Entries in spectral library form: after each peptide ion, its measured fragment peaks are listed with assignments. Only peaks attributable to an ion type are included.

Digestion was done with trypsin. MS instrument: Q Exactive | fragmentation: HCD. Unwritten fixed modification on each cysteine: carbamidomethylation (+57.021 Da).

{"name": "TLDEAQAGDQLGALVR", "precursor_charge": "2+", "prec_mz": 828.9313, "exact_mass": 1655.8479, "mass": [101.071, 175.119, 187.144, 197.129, 200.103, 215.139, 217.081, 229.119, 245.077, 274.187, 312.156, 316.114, 330.166, 358.159, 372.151, 387.271, 441.198, 444.174, 458.307, 459.208, 502.247, 512.233, 515.331, 530.247, 628.413, 640.289, 658.301, 711.332, 729.337, 739.441, 756.476, 871.504, 928.523, 999.558, 1109.598, 1110.593, 1127.617, 1198.657, 1327.711, 1442.729], "relInt": [84, 195, 626, 38, 81, 293, 36, 45, 266, 85, 45, 232, 280, 55, 36, 119, 68, 47, 53, 118, 33, 103, 299, 79, 123, 43, 45, 37, 33, 57, 360, 160, 972, 999, 88, 203, 535, 390, 120, 239], "ion": ["immonium Q", "y1", "a2", "b2-H2O", "int(AQ)", "b2", "int(DE-CO)", "int(LD)", "int(DE)", "y2", "b3-H2O", "int(DEA)", "b3", "int(LDE)", "int(QAGD)", "y3", "b4-H2O", "int(DEAQ)", "y4", "b4", "a5", "b5-H2O", "y5", "b5", "y6", "b6-H2O", "b6", "b7-H2O", "b7", "y7-NH3", "y7", "y8", "y9", "y10", "y11-H2O", "y11-NH3", "y11", "y12", "y13", "y14"]}
Reliability: secure, 99%

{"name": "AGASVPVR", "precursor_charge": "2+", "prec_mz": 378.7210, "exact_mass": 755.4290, "mass": [101.071, 129.066, 131.082, 158.093, 159.076, 159.113, 169.097, 169.134, 175.119, 187.108, 197.129, 198.088, 200.103, 216.098, 269.125, 353.231, 354.213, 371.240, 470.310, 557.341, 628.379, 667.385, 685.401], "relInt": [177, 455, 34, 21, 49, 47, 21, 60, 304, 33, 63, 68, 89, 45, 129, 29, 182, 999, 244, 701, 284, 31, 378], "ion": ["a2", "b2", "int(AS-CO)", "y1-NH3", "int(AS)", "int(SV-CO)", "int(SV-H2O)", "int(VP-CO)", "y1", "int(SV)", "int(VP)", "int(GAS-H2O)", "b3", "int(GAS)", "b4-H2O", "y3-H2O", "y3-NH3", "y3", "y4", "y5", "y6", "y7-H2O", "y7"]}
Reliability: secure, 99%

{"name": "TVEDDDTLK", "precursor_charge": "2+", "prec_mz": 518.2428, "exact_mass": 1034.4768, "mass": [102.055, 129.102, 147.112, 173.129, 201.123, 229.119, 476.266, 591.293, 706.319, 817.351, 835.362, 934.431], "relInt": [13, 54, 11, 999, 213, 16, 229, 166, 196, 94, 781, 25], "ion": ["immonium E", "y1-H2O", "y1", "a2", "b2", "int(VE)", "y4", "y5", "y6", "y7-H2O", "y7", "y8"]}
Reliability: probable, 90%